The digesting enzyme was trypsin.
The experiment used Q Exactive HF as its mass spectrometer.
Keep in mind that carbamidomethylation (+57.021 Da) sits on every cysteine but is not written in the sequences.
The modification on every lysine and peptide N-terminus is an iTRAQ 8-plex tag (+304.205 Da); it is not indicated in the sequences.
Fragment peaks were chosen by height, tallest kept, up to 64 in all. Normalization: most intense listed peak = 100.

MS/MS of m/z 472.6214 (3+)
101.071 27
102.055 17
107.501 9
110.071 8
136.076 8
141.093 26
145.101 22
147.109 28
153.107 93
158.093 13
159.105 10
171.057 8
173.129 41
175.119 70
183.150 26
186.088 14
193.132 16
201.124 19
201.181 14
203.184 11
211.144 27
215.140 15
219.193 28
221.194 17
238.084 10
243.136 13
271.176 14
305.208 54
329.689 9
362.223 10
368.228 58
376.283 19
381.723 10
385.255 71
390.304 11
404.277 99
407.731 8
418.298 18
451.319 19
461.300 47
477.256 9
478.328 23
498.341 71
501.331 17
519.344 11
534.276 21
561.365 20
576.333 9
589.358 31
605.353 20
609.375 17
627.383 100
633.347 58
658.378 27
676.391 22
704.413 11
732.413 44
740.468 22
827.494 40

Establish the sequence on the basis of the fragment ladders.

The precursor at m/z 472.6214, charge 3+, has a neutral mass of 1414.842 Da.

y ladder, starting at 19.018 for water plus a proton, read from the C-terminus:
y1 175.119: +156.101 = R
y3 385.255: +210.136 = a gap that fits L/I + P (order open)
y4 498.341: +113.086 = L/I
y5 627.383: +129.042 = E
y6 740.468: +113.085 = L/I
y7 827.494: +87.026 = S
MH+ exceeds the last y ion by 588.36, corresponding to a gap that fits Q + R, after taking off the terminal +304.21 (order open)

b ladder, read from the N-terminal end, beginning with a proton (1.007):
b1 404.277: +403.270 = V with the terminal +304.21
b2 461.300: +57.023 = G
b3 589.358: +128.058 = Q
b4 676.391: +87.033 = S

Partial sequence: VGQSLEL[210.136 Da]R. L is written for L/I.

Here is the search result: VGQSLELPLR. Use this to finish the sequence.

PL weighs 210.137, for the gap of 210.136.
Calculated mass 1414.845 Da; observed 1414.842 Da.

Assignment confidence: firm, 99%
Assigned peaks: y1+ +R (175.119) | y3+ +PL (385.255) | y3++ (193.132) | y4+ +L (498.341) | y5+ +E (627.383) | y6+ +L (740.468) | y7+ +S (827.494) | b1+ +V (404.277) | b2+ +G (461.300) | b3+ +Q (589.358) | b4+ +S (676.391) | y1-NH3+ (158.093) | y2-NH3+ (271.176) | y3-NH3+ (368.228) | y5-H2O+ (609.375) | y6-NH3++ (362.223) | b4-H2O+ (658.378) | a1+ (376.283) | a3+ (561.365) | SL-CO internal (173.129) | LP-CO internal (183.150) | GQ internal (186.088) | SL internal (201.124) | LP internal (211.144) | LE-CO internal (215.140) | LE internal (243.136) | immonium Q (101.071) | immonium E (102.055)